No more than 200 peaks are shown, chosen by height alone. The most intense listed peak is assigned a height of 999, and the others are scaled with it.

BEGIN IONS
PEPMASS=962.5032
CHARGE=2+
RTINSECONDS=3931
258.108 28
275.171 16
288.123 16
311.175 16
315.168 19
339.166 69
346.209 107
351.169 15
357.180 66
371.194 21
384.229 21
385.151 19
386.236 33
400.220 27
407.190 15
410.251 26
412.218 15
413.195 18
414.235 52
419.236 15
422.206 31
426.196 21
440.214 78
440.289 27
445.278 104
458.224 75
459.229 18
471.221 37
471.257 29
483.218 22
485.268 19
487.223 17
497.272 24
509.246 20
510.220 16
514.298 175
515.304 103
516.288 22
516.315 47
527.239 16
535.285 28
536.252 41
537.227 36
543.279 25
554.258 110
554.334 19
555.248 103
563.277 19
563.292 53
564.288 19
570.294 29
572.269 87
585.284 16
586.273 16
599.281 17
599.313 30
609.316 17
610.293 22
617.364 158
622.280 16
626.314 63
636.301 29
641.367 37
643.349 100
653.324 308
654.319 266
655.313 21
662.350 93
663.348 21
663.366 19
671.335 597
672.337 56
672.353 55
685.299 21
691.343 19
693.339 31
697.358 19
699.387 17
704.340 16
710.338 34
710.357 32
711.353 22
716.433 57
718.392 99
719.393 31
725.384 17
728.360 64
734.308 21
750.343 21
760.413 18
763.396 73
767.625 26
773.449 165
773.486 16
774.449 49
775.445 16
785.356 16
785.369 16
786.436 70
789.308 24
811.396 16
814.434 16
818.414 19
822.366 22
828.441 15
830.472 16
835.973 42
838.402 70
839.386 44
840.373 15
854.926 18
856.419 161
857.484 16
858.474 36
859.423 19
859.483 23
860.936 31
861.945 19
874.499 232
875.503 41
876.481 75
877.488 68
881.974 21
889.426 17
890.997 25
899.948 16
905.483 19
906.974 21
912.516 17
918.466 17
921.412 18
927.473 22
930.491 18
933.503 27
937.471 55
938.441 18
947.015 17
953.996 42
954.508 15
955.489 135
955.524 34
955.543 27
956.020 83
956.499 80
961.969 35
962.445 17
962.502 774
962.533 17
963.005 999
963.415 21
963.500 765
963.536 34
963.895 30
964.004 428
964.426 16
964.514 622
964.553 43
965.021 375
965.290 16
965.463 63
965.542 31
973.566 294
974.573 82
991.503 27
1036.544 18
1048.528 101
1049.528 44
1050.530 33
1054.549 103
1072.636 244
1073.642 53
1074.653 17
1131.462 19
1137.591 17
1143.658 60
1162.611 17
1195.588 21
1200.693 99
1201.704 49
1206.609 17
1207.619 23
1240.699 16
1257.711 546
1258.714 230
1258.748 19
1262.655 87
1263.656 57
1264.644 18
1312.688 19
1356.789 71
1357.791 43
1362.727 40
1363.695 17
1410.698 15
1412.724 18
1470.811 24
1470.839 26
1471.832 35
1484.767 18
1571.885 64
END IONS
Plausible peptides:
* YKDGVVTIGC(+71.04)VGFPNVGK: fairly confident
Elemental formula: C87H138N22O25S
Error: -0.3 ppm
Share of listed intensity explained: 32%
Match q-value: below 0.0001
Source protein: Guanine nucleotide-binding protein-like 1 (GNL1, P36915)
Measured neutral mass: 1922.992 Da
Residues the ladder does not order: Y1-D3, G4-V5, C10-V11, G12-F13, P14-V16, G17-K18
Peak identities: 514.298 y5, 718.392 y7 +GF, 991.503 y9 +C(+71.04)V, 1048.528 y10 +G, 1262.655 y12 +TI, 407.190 b3 +YKD, 563.277 b5 +GV, 662.350 b6 +V, 763.396 b7 +T, 876.481 b8 +I, 933.503 b9 +G, 1206.609 b11 +C(+71.04)V, 1410.698 b13 +GF, 860.936 b16++ +PNV, 400.220 y4-NH3, 497.272 y5-NH3, 858.474 b8-H2O, 535.285 a5, 953.996 parent-NH3++, 962.502 parent++, 515.304 y5 isotope, 663.348 b6 isotope, 719.393 y7 isotope, 859.483 b8-H2O isotope, 877.488 b8 isotope, 963.005 parent++ isotope, 963.500 parent++ 2nd isotope, 964.004 parent++ 3rd isotope, 1049.528 y10 isotope, 1050.530 y10 2nd isotope, 1207.619 b11 isotope, 1263.656 y12 isotope

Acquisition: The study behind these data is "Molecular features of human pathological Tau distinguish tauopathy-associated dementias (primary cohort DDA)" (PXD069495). Species: Homo sapiens. The peptides come from proteins digested with trypsin. Instrument | timsTOF Pro.